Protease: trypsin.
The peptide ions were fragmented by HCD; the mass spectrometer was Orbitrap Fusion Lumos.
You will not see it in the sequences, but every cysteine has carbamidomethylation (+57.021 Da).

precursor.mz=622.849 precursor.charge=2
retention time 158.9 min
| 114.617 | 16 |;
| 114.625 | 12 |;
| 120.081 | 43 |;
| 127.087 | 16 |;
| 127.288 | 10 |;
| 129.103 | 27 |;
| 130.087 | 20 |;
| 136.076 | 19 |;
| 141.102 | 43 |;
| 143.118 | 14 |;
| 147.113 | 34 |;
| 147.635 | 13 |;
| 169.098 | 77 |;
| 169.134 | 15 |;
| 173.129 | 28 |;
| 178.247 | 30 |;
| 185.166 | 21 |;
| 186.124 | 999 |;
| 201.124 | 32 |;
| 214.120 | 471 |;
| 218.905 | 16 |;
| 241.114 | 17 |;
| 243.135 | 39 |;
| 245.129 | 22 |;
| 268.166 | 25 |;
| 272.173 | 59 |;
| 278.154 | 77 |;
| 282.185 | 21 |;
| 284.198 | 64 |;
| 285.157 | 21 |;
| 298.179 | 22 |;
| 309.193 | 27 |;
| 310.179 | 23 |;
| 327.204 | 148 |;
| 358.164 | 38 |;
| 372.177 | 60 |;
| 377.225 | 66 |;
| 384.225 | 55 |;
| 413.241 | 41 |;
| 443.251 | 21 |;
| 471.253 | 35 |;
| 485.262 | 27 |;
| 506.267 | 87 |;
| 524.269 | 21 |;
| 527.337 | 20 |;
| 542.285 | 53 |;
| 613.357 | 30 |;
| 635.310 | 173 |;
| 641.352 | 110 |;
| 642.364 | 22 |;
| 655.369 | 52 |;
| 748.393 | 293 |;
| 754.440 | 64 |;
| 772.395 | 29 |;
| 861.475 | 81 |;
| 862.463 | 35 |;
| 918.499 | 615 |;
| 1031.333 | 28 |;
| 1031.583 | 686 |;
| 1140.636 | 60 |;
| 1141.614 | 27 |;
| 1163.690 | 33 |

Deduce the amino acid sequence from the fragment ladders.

The precursor ion (m/z 622.849, charge 2+) has a neutral mass of 1243.683 Da.

From the C-terminus, the y series, with water plus one proton (19.018) as its origin:
y1 147.113: +128.095 = K
y2 278.154: +131.041 = M
y3 377.225: +99.071 = V
y4 506.267: +129.042 = E
y5 635.310: +129.043 = E
y6 748.393: +113.083 = L/I
y7 861.475: +113.082 = L/I
y8 918.499: +57.024 = G
y9 1031.583: +113.084 = L/I
Mass difference, last y ion to MH+: 213.11 = a gap (could be G + R, or N + V, in either order)

The b-ion series, read from the N-terminus, with a start of 1.007 (one proton):
b2 214.120: +213.113 = a gap (could be G + R, or N + V, in either order)
b3 327.204: +113.084 = L/I
b4 384.225: +57.021 = G

So far the sequence reads [213.113 Da]LGLLEEVMK, with masses in place of the unread parts. Leu and Ile weigh the same, so both are written L.

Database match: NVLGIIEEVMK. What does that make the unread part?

213.113: NV, 213.111 by calculation
Peptide mass: 1243.685 Da (calculated).

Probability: 99%
Fragment annotation: y1-H2O 129.103 | y1-NH3 130.087 | y1 147.113 | a2 186.124 | b2 214.120 | internal-IE 243.135 | y2 278.154 | internal-LGI 284.198 | b3-H2O 309.193 | b3-NH3 310.179 | b3 327.204 | internal-EEV 358.164 | internal-IEE 372.177 | y3 377.225 | b4 384.225 | internal-GIIE 413.241 | internal-IIEE 485.262 | y4 506.267 | y5 635.310 | y6 748.393 | y7 861.475 | y8 918.499 | y9 1031.583